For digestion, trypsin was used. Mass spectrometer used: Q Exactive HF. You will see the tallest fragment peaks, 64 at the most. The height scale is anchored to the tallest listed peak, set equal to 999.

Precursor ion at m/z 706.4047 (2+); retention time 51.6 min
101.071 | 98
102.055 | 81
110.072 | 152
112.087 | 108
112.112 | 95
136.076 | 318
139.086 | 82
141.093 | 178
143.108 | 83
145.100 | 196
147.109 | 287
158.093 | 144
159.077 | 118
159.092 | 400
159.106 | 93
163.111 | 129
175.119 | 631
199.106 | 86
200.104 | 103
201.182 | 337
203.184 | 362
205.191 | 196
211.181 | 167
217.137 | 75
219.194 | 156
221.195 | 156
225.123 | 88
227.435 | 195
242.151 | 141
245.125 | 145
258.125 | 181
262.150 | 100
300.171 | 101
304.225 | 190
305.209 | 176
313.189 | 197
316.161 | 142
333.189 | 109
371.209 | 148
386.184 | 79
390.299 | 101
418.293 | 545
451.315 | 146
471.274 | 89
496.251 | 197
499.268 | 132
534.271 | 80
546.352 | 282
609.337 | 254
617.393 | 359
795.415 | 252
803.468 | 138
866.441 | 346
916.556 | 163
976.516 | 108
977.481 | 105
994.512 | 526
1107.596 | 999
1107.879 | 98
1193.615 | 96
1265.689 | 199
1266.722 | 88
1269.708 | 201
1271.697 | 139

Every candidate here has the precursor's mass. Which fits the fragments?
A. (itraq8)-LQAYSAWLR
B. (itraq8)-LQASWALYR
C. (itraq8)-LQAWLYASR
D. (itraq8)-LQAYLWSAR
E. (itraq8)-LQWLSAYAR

The answer is (itraq8)-LQAWLYASR, option C.

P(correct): 0.99
Matched peaks: [(101.071, "Imm-Q"), (112.087, "Imm-R-NH3"), (136.076, "Imm-Y"), (158.093, "y1-NH3"), (159.077, "int. AS"), (159.092, "Imm-W"), (175.119, "y1"), (200.104, "int. QA"), (245.125, "y2-NH3"), (258.125, "int. AW"), (262.150, "y2"), (300.171, "int. WL"), (316.161, "y3-NH3"), (333.189, "y3"), (371.209, "int. AWL"), (386.184, "int. QAW"), (390.299, "a1"), (418.293, "b1"), (496.251, "y4"), (499.268, "int. QAWL"), (534.271, "int. AWLY"), (546.352, "b2"), (609.337, "y5"), (617.393, "b3"), (795.415, "y6"), (803.468, "b4"), (866.441, "y7"), (916.556, "b5"), (976.516, "y8-H2O"), (977.481, "y8-NH3"), (994.512, "y8")]